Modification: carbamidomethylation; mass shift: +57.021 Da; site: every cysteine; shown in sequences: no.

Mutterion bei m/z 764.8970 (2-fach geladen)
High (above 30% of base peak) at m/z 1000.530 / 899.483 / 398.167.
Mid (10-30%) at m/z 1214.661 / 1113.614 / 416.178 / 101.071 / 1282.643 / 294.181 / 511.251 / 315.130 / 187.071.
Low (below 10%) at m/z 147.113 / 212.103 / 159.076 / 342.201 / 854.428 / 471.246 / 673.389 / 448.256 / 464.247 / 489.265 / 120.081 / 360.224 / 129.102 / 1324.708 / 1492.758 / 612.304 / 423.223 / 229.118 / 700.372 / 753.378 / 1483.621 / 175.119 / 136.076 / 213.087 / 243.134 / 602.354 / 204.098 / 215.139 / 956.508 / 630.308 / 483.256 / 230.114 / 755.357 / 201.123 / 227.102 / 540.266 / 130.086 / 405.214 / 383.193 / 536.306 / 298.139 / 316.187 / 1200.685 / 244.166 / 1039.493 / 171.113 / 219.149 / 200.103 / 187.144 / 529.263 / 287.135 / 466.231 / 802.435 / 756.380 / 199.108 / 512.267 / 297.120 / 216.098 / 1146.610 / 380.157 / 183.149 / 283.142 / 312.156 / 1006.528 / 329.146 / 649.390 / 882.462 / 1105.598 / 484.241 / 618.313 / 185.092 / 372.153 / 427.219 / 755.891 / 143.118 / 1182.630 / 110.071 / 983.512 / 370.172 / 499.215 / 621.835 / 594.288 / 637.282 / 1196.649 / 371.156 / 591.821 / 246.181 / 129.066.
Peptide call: DAQTITPEALENVK, 0.99
PTMs: none; Elemental formula: C65H109N17O25; Monoisotopic mass: 1527.7781 Da; Precursor error: +0.9 ppm; Explained intensity: 70%; Cleavages seen: 12 of 13; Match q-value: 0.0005; Order taken from the database: D1-A2
Assignments: 101.071 [imm(Q)], 129.102 [y1-H2O], 130.086 [y1-NH3], 147.113 [y1], 159.076 [a2], 171.113 [int. TP-CO], 187.071 [b2], 187.144 [int. TI-CO], 199.108 [int. TP], 200.103 [int. AQ], 212.103 [int. QT-H2O], 215.139 [int. TI], 227.102 [int. PE], 230.114 [int. QT], 243.134 [int. LE], 246.181 [y2], 287.135 [a3], 297.120 [b3-H2O], 298.139 [int. PEA], 315.130 [b3], 316.187 [int. TIT], 360.224 [y3], 398.167 [b4-H2O], 416.178 [b4], 489.265 [y4], 511.251 [b5-H2O], 529.263 [b5], 540.266 [int. PEALE], 602.354 [y5], 612.304 [b6-H2O], 630.308 [b6], 673.389 [y6], 755.891 [parent-H2O 2+], 756.380 [parent-NH3 2+], 802.435 [y7], 882.462 [y8-NH3], 899.483 [y8], 983.512 [y9-NH3], 1000.530 [y9], 1113.614 [y10], 1196.649 [y11-H2O], 1214.661 [y11], 1324.708 [y12-H2O]

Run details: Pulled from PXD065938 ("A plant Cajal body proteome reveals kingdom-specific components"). Sample species: Nicotiana benthamiana. Recorded for this sample: material: leaf nuclear fractions and isolated Cajal bodies; extract: fluorescence-activated sorted nuclei and particles, crosslink reversed; method: label-free, Orbitrap Exploris 480, top20 HCD; pooled peak list. Proteins were proteolysed with trypsin. Fragments with a clear isotope pattern were recalculated as singly charged ions.